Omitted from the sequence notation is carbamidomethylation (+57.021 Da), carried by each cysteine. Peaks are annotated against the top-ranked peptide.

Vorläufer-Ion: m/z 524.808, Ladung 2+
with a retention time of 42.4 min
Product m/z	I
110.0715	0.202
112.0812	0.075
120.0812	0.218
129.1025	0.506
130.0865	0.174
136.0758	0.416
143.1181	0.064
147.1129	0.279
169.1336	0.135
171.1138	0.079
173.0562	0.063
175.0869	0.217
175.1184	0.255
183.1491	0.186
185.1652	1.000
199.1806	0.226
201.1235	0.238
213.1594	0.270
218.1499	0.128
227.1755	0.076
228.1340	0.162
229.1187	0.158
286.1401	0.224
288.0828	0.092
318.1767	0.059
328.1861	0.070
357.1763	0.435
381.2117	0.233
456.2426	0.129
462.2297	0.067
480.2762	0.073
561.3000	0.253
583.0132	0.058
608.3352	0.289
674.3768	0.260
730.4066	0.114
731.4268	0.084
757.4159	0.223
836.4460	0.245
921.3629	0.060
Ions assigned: [(147.1129, "y(1)"), (218.1499, "y(2)"), (381.2117, "y(3)"), (480.2762, "y(4)"), (608.3352, "y(6)"), (836.4460, "y(8)"), (213.1594, "b(2)"), (328.1861, "b(3)"), (129.1025, "y(1)-18"), (130.0865, "y(1)-17"), (201.1235, "y(2)-17"), (185.1652, "a(2)"), (143.1181, "internal IG-28"), (171.1138, "internal IG"), (228.1340, "internal GAV"), (229.1187, "internal DI"), (286.1401, "internal DIG"), (357.1763, "internal DIGA"), (136.0758, "imm Y")]
Proposed peptide: LVDIGAVYAK [0.99]
Theoretical neutral mass: 1047.5964 Da
Cleavages seen: 7 of 9
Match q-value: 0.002
Order taken from the database: L1-V2, G5-A6

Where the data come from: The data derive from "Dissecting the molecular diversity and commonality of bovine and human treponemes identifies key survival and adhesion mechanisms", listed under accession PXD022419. The sample: organism: Treponema pedis; material: cell pellet. Cleaved with trypsin. Acquisition instrument: Q Exactive.